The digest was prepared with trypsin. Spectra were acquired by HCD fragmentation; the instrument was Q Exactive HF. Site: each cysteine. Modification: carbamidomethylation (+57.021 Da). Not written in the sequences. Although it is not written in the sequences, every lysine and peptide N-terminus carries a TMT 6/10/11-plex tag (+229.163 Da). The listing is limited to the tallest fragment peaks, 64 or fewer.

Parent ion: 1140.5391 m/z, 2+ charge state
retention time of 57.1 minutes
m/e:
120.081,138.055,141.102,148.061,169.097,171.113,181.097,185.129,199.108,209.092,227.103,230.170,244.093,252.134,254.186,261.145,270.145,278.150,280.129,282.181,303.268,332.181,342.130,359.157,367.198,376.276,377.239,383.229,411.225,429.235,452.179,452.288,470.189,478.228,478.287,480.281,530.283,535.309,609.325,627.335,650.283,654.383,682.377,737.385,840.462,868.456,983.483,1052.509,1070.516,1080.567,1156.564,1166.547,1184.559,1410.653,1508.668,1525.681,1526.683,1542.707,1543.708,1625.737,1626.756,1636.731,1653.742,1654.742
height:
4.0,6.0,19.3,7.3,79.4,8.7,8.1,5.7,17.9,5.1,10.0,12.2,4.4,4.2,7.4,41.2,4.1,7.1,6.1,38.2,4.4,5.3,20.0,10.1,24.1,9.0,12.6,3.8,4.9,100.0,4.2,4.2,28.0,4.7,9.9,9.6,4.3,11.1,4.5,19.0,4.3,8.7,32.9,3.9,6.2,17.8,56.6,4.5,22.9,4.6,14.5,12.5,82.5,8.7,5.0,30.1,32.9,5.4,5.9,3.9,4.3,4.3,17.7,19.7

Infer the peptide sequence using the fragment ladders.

Neutral precursor mass: 2279.064 Da, from m/z 1140.5391 at charge 2+.

y series read C-terminus first; origin at water plus a proton (19.018):
y1 148.061: +129.043 = E
y2 261.145: +113.084 = L/I
y3 332.181: +71.036 = A
y4 429.235: +97.054 = P
y5 530.283: +101.048 = T
y6 627.335: +97.052 = P
From the final y ion to the full peptide (MH+): 1652.74 = a stretch of undetermined residues

b series, reading in from the N-terminus, initial value a proton (1.007):
b1 377.239: +376.232 = F with the terminal +229.16
b2 478.287: +101.048 = T
b3 535.309: +57.022 = G
b4 682.377: +147.068 = F
b5 868.456: +186.079 = W
b6 983.483: +115.027 = D
b7 1070.516: +87.033 = S
b8 1184.559: +114.043 = N
b10 1410.653: +226.094 = possibly E + P (order not shown)
b11 1525.681: +115.028 = D
b12 1653.742: +128.061 = Q

From these steps alone: FTGFWDSN[226.094]DQPTPALE. Mass does not tell L from I, so L stands for either.

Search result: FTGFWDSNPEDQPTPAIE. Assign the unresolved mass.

226.094 = PE (calculated 226.095)
Its calculated mass is 2279.059 Da, and the precursor gives 2279.064.

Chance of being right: 99%
Assigned peaks:
| m/z | ion |
|---|---|
| 148.06 | y1 |
| 261.15 | y2 |
| 332.18 | y3 |
| 429.24 | y4 |
| 530.28 | y5 |
| 627.34 | y6 |
| 377.24 | b1 |
| 478.29 | b2 |
| 535.31 | b3 |
| 682.38 | b4 |
| 868.46 | b5 |
| 983.48 | b6 |
| 1070.52 | b7 |
| 1184.56 | b8 |
| 1410.65 | b10 |
| 1525.68 | b11 |
| 1653.74 | b12 |
| 411.23 | y4-H2O |
| 609.33 | y6-H2O |
| 737.39 | y7-H2O |
| 1052.51 | b7-H2O |
| 1166.55 | b8-H2O |
| 654.38 | a4 |
| 840.46 | a5 |
| 1156.56 | a8 |
| 1625.74 | a12 |
| 141.10 | int(PA-CO) |
| 169.10 | int(PA) |
| 171.11 | int(PT-CO) |
| 181.10 | int(PT-H2O) |
| 185.13 | int(AI) |
| 199.11 | int(PT) |
| 209.09 | int(PE-H2O) |
| 227.10 | int(PE) |
| 244.09 | int(DQ) |
| 252.13 | int(TPA-H2O) |
| 270.15 | int(TPA) |
| 282.18 | int(PAI) |
| 342.13 | int(PED) |
| 367.20 | int(PTPA) |
| 383.23 | int(TPAI) |
| 470.19 | int(PEDQ) |
| 480.28 | int(PTPAI) |
| 120.08 | Imm-F |
| 230.17 | whole tag |
| 1526.68 | b11 isotope |
| 1654.74 | b12 isotope |